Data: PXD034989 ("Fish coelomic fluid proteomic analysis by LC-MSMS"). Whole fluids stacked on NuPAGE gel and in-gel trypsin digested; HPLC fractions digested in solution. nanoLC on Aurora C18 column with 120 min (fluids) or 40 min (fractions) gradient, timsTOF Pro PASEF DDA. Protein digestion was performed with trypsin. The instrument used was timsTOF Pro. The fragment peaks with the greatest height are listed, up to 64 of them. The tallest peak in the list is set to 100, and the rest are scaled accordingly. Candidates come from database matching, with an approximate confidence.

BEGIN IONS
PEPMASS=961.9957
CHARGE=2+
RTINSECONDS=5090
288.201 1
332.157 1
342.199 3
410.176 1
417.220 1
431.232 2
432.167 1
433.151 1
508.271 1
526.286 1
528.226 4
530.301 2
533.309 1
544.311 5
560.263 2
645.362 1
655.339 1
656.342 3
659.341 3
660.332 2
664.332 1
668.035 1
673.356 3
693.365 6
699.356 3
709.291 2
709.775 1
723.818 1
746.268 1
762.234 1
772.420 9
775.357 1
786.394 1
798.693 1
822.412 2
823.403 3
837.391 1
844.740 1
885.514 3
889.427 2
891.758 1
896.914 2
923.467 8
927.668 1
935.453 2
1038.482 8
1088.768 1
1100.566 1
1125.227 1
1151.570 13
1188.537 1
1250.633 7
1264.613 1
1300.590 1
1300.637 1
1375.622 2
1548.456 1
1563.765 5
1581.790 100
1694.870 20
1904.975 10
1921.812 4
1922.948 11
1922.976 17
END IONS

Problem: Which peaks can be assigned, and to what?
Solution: 417.220 is y3 +QNR, 530.301 is y4 +L, 693.365 is y5 +Y, 822.412 is y6 +E, 923.467 is y7 +T, 1038.482 is y8 +D, 1151.570 is y9 +I, 1250.633 is y10 +V, 699.356 is y11++ +F, 1581.790 is y13 +PS, 1694.870 is y14 +I, 342.199 is b3 +VEI, 526.286 is b5 +PS, 673.356 is b6 +F, 772.420 is b7 +V, 885.514 is b8 +I, 1563.765 is y13-H2O, 508.271 is b5-H2O, 655.339 is b6-H2O, 645.362 is a6, 1922.976 is p, 332.157 is internal PSF, 431.232 is internal PSFV, 544.311 is internal PSFVI, 659.341 is internal PSFVID

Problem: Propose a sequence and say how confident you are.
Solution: VEIPSFVIDTEYLQNR
Assignment confidence: very strong, 99%

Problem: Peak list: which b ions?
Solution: b3, b5, b6, b7 and b8.

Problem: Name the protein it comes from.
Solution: Apolipoprotein B (APOB, A0A673Z788, Salmo trutta), residues 3759 to 3774.